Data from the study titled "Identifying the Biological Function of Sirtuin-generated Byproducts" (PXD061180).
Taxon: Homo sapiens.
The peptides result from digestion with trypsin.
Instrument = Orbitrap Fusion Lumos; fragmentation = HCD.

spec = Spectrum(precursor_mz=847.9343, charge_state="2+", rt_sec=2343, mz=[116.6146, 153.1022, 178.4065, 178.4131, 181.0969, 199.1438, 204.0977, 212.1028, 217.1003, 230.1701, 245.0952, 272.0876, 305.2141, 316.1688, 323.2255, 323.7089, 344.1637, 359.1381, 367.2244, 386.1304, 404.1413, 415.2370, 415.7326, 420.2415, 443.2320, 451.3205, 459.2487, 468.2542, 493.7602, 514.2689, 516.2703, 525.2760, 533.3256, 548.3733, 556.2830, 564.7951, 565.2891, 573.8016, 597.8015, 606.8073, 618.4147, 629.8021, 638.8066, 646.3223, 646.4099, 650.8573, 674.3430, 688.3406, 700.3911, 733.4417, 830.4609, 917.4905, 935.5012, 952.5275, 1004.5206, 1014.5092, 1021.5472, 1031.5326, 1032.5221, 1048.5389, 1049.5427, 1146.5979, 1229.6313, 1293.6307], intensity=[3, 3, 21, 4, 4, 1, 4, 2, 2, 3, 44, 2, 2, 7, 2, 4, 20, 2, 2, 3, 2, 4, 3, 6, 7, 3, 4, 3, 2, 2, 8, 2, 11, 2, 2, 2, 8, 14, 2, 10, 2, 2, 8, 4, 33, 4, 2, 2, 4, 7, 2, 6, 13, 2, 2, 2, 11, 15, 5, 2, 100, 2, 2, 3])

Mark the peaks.
y2 +AN at 204.10 | y6 at 646.32 | b1 +[TMTpro]-D at 420.24 | b2 +L at 533.33 | b3 +I at 646.41 | b4 +S at 733.44 | b6 +DS at 935.50 | b7 +N at 1049.54 | b8 +P at 1146.60 | b9 +M[Oxidation] at 1293.63 | b5-18 at 830.46 | b6-18 at 917.49 | b7-18 at 1031.53 | b7-17 at 1032.52 | b9-64 at 1229.63 | a3 at 618.41 | a7 at 1021.55 | int(VV) at 199.14 | int(NP) at 212.10 | int(PM[Oxidation]-28) at 217.10 | int(PM[Oxidation]) at 245.10 | int(PM[Oxidation]V) at 344.16 | int(NPM[Oxidation]) at 359.14 | int(SDSN) at 404.14 | int(PM[Oxidation]VV) at 443.23 | int(PM[Oxidation]VVA) at 514.27 | whole tag at 305.21

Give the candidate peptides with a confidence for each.
[TMTpro]-DLISDSNPM[Oxidation]VVAN [0.99]

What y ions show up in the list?
y2 and y6.

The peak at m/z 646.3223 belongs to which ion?
m/z 646.3223 = y6; the last 6 residues (PMVVAN), charge 1+.